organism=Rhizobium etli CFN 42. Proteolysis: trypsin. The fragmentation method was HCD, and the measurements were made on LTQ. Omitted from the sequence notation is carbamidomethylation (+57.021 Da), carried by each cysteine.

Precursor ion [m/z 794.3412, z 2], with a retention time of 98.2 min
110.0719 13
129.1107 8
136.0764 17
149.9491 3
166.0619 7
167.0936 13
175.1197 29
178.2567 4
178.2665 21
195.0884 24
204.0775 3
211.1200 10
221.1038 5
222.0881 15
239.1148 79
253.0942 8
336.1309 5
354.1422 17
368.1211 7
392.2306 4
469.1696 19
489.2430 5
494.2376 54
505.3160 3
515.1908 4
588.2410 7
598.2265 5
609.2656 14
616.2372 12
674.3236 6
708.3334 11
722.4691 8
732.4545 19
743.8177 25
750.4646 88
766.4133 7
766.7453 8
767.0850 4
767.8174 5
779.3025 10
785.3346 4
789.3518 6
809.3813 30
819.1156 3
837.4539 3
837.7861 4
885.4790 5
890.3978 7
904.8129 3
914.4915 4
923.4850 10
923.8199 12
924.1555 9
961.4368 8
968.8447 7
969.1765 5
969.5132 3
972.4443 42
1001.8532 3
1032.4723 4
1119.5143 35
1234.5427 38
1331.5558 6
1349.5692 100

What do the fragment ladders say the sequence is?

With a charge of 2+, the precursor at m/z 794.3412 amounts to 1586.668 Da as a neutral molecule.

y ions, from the C-terminus, starting at water plus a proton (19.018):
y1 175.1197: +156.1019 = R
y? 494.2376: +319.1179 = a stretch that the mass alone does not identify
y? 609.2656: +115.0280 = D
y? 708.3334: +99.0678 = V
y? 809.3813: +101.0479 = T
y? 972.4443: +163.0630 = Y
y? 1119.5143: +147.0700 = F
y? 1234.5427: +115.0284 = D
y? 1349.5692: +115.0265 = D
End of the y ladder to MH+: 238.11 = possibly H + T

The b ions, taken from the N-terminus, build up from a proton (1.007):
b2 239.1148: +238.1075 = possibly H + T
b3 354.1422: +115.0274 = D
b4 469.1696: +115.0274 = D
b5 616.2372: +147.0676 = F
b6 779.3025: +163.0653 = Y

Result: (238.1075 Da)DDFYTVD(319.1179 Da)R, incomplete where a mass is shown.

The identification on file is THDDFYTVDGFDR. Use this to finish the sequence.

238.1075: TH, 238.107 by calculation
319.1179: GFD, 319.117 by calculation
Whole peptide: calculated 1586.664 Da, measured 1586.668.

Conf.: 99%
Labelled peaks: immonium H 110.0719 | immonium Y 136.0764 | y_1+ 175.1197 | a_2+ 211.1200 | b_2-H2O+ 221.1038 | b_2+ 239.1148 | int. HD 253.0942 | b_3-H2O+ 336.1309 | b_3+ 354.1422 | int. HDD 368.1211 | b_4+ 469.1696 | y_4+ 494.2376 | int. HDDF 515.1908 | a_5+ 588.2410 | b_5-H2O+ 598.2265 | y_5+ 609.2656 | b_5+ 616.2372 | y_6+ 708.3334 | y_12++ 743.8177 | b_6+ 779.3025 | parent-H2O++ 785.3346 | y_7+ 809.3813 | y_8+ 972.4443 | y_9+ 1119.5143 | y_10+ 1234.5427 | y_11-H2O+ 1331.5558 | y_11+ 1349.5692